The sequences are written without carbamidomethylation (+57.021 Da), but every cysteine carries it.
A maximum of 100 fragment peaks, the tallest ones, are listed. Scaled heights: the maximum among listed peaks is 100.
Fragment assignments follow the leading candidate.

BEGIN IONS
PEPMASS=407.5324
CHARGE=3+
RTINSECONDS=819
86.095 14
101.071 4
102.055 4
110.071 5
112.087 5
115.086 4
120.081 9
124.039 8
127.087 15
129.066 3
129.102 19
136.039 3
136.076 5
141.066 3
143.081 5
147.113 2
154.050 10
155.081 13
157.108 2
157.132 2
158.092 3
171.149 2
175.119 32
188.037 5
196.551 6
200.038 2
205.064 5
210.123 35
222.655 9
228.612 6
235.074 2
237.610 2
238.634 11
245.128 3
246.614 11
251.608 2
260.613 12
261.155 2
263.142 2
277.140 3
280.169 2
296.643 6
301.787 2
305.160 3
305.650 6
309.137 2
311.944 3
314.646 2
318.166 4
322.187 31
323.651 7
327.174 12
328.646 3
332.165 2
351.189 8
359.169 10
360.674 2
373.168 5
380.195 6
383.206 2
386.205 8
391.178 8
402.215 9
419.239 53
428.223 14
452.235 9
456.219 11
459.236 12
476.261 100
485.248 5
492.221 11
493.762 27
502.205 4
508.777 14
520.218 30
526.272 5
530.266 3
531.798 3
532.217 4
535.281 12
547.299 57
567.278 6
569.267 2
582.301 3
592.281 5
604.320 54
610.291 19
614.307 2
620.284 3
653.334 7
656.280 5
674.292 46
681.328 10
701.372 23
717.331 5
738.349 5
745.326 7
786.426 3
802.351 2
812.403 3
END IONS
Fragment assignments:
y1: 175.119
y2: 322.187
y3: 419.239
y3^2+: 210.123
y4: 476.261
y4^2+: 238.634
y5: 547.299
y6: 604.320
y7: 701.372
y7^2+: 351.189
y9^2+: 493.762
y10^2+: 567.278
b2: 235.074
b3: 391.178
b4: 520.218
b4^2+: 260.613
b5^2+: 309.137
b6: 674.292
b7: 745.326
b7^2+: 373.168
b8: 802.351
y1-18: 157.108
y1-17: 158.092
y2-17: 305.160
y3-17: 402.215
y4-17: 459.236
y5-17: 530.266
y8-18: 812.403
y9-17^2+: 485.248
y10-64^2+: 535.281
b3-64: 327.174
b4-64: 456.219
b4-18: 502.205
b4-18^2+: 251.608
b6-64: 610.291
b6-18: 656.280
b6-18^2+: 328.646
b7-64: 681.328
b8-64: 738.349
a4: 492.221
a7: 717.331
int(GA-28): 101.071
int(PG-28): 127.087
int(GA): 129.066
int(PG): 155.081
int(PF): 245.128
int(PGAGP): 380.195
int(REP): 383.206
imm E: 102.055
imm R-17: 112.087
imm F: 120.081
Leading candidate: SM[+15.9949]REPGAGPFR (0.99)
PTMs: oxidation on M2
Molecular formula: C51H81N17O16S
Theoretical neutral mass: 1219.5768 Da
Intensity explained: 74%
Bond coverage: 10 of 10
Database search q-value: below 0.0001
Protein: GA4 desaturase (SMACR_08858, A0A8S8ZFC6)
Protein positions: 78-88
Measured neutral mass: 1219.575 Da
Order not shown by the fragments: none

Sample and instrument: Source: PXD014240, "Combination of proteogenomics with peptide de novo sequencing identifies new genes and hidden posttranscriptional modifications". Species: Sordaria macrospora. Recorded for this sample: strain: R19027 (wild type); genotype: wild type; genome: PRJNA391581; material: mycelium; time: 7 days; medium: BMM liquid medium; method: trypsin digestion, pH 8. For digestion, trypsin was used.